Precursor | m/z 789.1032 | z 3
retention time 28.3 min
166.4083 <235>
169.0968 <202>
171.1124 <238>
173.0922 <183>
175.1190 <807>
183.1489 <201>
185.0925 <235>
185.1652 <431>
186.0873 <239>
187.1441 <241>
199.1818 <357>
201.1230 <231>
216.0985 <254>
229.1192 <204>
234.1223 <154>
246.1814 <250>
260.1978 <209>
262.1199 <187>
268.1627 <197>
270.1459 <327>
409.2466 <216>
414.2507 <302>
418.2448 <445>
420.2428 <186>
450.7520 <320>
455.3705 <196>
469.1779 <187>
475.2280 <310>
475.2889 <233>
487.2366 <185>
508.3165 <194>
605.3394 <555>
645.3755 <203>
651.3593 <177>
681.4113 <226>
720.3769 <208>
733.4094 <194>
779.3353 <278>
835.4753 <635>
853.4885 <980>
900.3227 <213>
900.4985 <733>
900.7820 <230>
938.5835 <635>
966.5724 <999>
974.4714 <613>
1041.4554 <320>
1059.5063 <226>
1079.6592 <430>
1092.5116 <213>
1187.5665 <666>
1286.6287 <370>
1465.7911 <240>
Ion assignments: 246.18 is y2; 409.25 is y3; 508.32 is y4; 645.38 is y5; 900.50 is y8; 450.75 is y8^2+; 1187.57 is y11; 1286.63 is y12; 414.25 is b4; 681.41 is b7; 853.49 is b9; 966.57 is b10; 1079.66 is b11; 1465.79 is b15; 733.41 is b15^2+; 835.48 is b9-H2O; 418.24 is b9-H2O^2+; 938.58 is a10; 169.10 is int. PA; 171.11 is int. GI; 173.09 is int. AT
Call: SGIRPGLATILVGDDPASHVYVK
Chance of being right: 99%
Chemical formula: C106H173N29O32; Calculated monoisotopic mass: 2364.2801 Da; Precursor error: +3.2 ppm; Matched intensity: 49%; Bond coverage: 11 of 22; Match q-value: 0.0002; Protein's organism: Nitrospira moscoviensis; Residues the ladder does not order: S1-R4, P5-L7, A8-T9, G13-D15, P16-S18, V22-K23

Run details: Sample source (organism): Nitrospira moscoviensis. The digest was prepared with trypsin. Acquisition instrument: Q Exactive.